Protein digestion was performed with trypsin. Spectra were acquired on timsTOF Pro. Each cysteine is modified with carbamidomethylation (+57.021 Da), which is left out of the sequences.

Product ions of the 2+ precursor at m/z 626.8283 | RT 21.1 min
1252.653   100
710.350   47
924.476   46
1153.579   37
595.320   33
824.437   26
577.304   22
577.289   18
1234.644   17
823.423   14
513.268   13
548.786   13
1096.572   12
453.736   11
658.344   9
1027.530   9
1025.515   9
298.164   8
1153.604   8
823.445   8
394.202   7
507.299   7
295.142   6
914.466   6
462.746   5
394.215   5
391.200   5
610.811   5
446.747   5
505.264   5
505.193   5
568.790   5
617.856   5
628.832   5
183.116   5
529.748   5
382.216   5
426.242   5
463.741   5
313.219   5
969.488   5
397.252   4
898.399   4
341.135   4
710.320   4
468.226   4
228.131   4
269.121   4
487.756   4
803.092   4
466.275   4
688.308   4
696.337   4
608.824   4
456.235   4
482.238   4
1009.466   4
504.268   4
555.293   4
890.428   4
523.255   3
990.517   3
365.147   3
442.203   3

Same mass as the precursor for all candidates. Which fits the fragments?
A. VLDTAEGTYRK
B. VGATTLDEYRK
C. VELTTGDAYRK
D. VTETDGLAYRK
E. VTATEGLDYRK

VGATTLDEYRK, labeled B. Compare the matched b and y ions: 4 for A, 14 for B, 4 for C, 3 for D and 3 for E.

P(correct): 99%
What each peak is: b3+ = 228.131; y7-H2O++ = 453.736; y7++ = 462.746; y3+ = 466.275; y8-H2O++ = 504.268; y8++ = 513.268; y9++ = 548.786; y10-NH3++ = 568.790; y10++ = 577.289; y4-H2O+ = 577.304; y4+ = 595.320; b7+ = 658.344; y5+ = 710.350; y6+ = 823.423; y7+ = 924.476; y8+ = 1025.515; y9+ = 1096.572; y10+ = 1153.579; precursor+ = 1252.653